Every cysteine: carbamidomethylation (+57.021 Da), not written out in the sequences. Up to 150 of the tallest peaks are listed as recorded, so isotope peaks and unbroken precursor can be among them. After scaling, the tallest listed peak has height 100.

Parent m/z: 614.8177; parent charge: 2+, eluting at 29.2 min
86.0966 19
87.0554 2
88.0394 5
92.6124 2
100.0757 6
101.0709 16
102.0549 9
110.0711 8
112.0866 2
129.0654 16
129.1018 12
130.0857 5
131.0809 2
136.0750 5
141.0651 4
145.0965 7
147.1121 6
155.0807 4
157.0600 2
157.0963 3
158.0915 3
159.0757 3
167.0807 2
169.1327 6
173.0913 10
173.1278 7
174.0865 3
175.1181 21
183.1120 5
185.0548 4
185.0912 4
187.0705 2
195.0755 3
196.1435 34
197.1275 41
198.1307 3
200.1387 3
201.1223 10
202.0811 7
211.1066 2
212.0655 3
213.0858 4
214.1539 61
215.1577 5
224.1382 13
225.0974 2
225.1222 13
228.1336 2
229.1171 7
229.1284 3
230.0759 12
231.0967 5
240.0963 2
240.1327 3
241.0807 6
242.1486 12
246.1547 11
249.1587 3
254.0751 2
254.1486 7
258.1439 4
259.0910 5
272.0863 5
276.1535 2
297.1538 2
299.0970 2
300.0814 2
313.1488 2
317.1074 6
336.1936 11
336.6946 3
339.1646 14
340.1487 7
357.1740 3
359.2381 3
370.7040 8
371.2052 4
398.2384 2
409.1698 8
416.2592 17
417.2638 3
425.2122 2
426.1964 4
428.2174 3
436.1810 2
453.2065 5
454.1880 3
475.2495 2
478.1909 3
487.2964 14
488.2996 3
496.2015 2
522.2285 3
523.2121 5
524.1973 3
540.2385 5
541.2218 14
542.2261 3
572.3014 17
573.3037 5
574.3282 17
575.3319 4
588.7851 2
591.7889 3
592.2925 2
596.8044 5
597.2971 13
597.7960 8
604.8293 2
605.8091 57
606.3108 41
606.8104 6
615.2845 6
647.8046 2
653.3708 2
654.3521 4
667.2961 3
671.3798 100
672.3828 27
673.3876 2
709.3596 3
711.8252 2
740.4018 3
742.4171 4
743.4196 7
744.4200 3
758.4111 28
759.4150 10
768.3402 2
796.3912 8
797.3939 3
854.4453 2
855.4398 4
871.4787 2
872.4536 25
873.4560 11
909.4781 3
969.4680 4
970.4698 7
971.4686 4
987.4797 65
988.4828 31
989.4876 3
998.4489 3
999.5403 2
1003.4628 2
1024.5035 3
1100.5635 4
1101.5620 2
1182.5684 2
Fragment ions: 175.1181 y1 +R | 246.1547 y2 +A | 359.2381 y3 +I | 416.2592 y4 +G | 487.2964 y5 +A | 574.3282 y6 +S | 671.3798 y7 +P | 336.1936 y7++ | 758.4111 y8 +S | 872.4536 y9 +N | 987.4797 y10 +D | 1100.5635 y11 +I | 242.1486 b2 +QI | 357.1740 b3 +D | 158.0915 y1-NH3 | 229.1284 y2-NH3 | 653.3708 y7-H2O | 654.3521 y7-NH3 | 740.4018 y8-H2O | 370.7040 y8-H2O++ | 854.4453 y9-H2O | 428.2174 y9-NH3++ | 969.4680 y10-H2O | 224.1382 b2-H2O | 225.1222 b2-NH3 | 339.1646 b3-H2O | 340.1487 b3-NH3 | 453.2065 b4-H2O | 454.1880 b4-NH3 | 540.2385 b5-H2O | 541.2218 b5-NH3 | 101.0709 a1 | 214.1539 a2 | 605.8091 p-H2O++ | 129.0654 AG internal | 131.0809 SA-CO internal | 141.0651 SA-H2O internal | 157.0963 SP-CO internal | 159.0757 SA internal | 167.0807 SP-H2O internal | 174.0865 NS-CO internal | 185.0912 SP internal | 201.1223 ID-CO internal | 202.0811 NS internal | 229.1171 ID internal | 230.0759 DN internal | 299.0970 DNS-H2O internal | 313.1488 PSAG internal | 317.1074 DNS internal | 86.0966 immonium L/I | 87.0554 immonium N | 88.0394 immonium D | 112.0866 immonium R-NH3 | 215.1577 a2 isotope | 336.6946 y7++ isotope | 371.2052 y8-H2O++ isotope | 417.2638 y4 isotope | 488.2996 y5 isotope | 542.2261 b5-NH3 isotope | 575.3319 y6 isotope | 606.3108 p-H2O++ isotope | 606.8104 p-H2O++ 2nd isotope | 672.3828 y7 isotope | 673.3876 y7 2nd isotope | 759.4150 y8 isotope | 873.4560 y9 isotope | 988.4828 y10 isotope | 989.4876 y10 2nd isotope | 1101.5620 y11 isotope
Ranking: {"QIDNSPSAGIAR": "confident, 99%"}
PTMs: none | Calculated mass: 1227.6208 Da | Error: +0.1 ppm | Bond coverage: 11 of 11 | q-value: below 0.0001 | Protein's organism: Sparus aurata | Precursor neutral mass: 1227.621 Da | Order not fixed by the main ion series: none
Probably mixed in: ATVEEEGTDISHPAQEK, charge 3, m/z 614.29; its peaks: 147.1121 y1 | 173.0913 b2 | 276.1535 y2 | 475.2495 y4 | 572.3014 y5 | 709.3596 y6 | 796.3912 y7 | 909.4781 y8 | 1024.5035 y9 | 1182.5684 y11

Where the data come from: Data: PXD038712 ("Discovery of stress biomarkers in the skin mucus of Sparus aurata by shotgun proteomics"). Source species: Sparus aurata. Experimental condition: material: skin mucus; treatment: hypoxia. The sample was digested using trypsin. Run on Q Exactive.